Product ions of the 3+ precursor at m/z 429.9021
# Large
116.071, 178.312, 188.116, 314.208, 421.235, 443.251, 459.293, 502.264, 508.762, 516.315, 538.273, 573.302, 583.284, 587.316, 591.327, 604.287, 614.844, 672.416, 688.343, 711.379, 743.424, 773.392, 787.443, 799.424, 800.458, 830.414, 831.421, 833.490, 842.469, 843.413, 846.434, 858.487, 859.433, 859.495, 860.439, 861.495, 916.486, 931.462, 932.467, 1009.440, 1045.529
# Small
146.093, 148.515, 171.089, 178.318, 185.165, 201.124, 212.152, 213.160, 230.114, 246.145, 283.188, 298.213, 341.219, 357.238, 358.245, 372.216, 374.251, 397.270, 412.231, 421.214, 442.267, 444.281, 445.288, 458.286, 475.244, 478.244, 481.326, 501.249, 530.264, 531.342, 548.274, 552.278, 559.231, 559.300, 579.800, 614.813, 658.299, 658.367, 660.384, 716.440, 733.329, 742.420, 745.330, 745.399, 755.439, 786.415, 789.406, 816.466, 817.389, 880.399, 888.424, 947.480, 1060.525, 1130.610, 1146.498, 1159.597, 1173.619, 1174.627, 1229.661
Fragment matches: 789.406 -> y6; 846.434 -> y7; 947.480 -> y8; 538.273 -> y9^2+; 502.264 -> z4; 773.392 -> z6; 830.414 -> z7; 931.462 -> z8; 530.264 -> z9^2+; 579.800 -> z10^2+; 213.160 -> b2; 341.219 -> b3; 442.267 -> b4; 358.245 -> c3; 459.293 -> c4; 516.315 -> c5; 672.416 -> c6; 787.443 -> c7; 916.486 -> c8; 1045.529 -> c9; 1173.619 -> c10; 587.316 -> c10^2+; 372.216 -> y3-NH3; 831.421 -> z7+H; 932.467 -> z8+H; 1060.525 -> z9+H; 1159.597 -> z10+H; 357.238 -> c3-H; 458.286 -> c4-H; 185.165 -> a2
Suggested sequence: LVQTGRDEEKL
Confidence: very high, 99%
PTMs: none | Chemical formula: C54H94N16O20 | Monoisotopic mass: 1286.6830 Da | Precursor error: +1.1 ppm | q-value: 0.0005 | Protein: Cytoplasmic aconitate hydratase (ACO1, P21399) | Organism: Homo sapiens

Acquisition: This one is from Homo sapiens. Recorded for this sample: method: Orbitrap Fusion Lumos, chymotrypsin digest, EThcD. Cleaved with chymotrypsin. Fragmentation: EThcD.